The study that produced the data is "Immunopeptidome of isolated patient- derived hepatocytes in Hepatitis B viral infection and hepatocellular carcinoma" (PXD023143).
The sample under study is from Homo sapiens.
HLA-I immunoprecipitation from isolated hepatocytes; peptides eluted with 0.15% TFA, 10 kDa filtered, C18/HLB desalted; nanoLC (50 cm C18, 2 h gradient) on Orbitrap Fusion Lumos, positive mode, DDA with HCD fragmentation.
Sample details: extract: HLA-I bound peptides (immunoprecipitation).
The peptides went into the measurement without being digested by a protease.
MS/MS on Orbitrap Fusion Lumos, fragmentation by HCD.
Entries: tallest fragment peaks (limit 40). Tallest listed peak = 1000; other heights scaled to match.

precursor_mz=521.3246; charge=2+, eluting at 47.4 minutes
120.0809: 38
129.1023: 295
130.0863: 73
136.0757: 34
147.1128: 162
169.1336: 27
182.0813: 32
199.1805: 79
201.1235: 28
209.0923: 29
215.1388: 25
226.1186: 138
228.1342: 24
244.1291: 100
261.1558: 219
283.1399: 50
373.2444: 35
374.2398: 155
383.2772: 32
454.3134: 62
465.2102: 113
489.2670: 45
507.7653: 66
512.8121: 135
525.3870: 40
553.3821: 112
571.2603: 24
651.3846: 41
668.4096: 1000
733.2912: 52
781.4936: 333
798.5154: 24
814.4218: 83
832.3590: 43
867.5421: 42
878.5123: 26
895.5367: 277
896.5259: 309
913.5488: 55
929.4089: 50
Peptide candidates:
1) RIIAVDINK, 0.99
Modifications: none | Chemical formula: C46H84N14O13 | Calculated mass: 1040.6342 Da | Precursor error: +0.4 ppm | Explained intensity: 70% | Backbone bonds with an ion: 6 of 8 | Stretches of unproven order: R1-I3
Ion assignments:
b6: 668.4096
b7: 781.4936
y1-H2O: 129.1023
b8: 895.5367
y2: 261.1558
y1: 147.1128
y3: 374.2398
precursor-NH3 2+: 512.8121
b5: 553.3821
y2-NH3: 244.1291
y1-NH3: 130.0863
b4: 454.3134
y4: 489.2670
a8: 867.5421
b6-NH3: 651.3846
a5: 525.3870
b3: 383.2772
b8-NH3: 878.5123
internal IN: 228.1342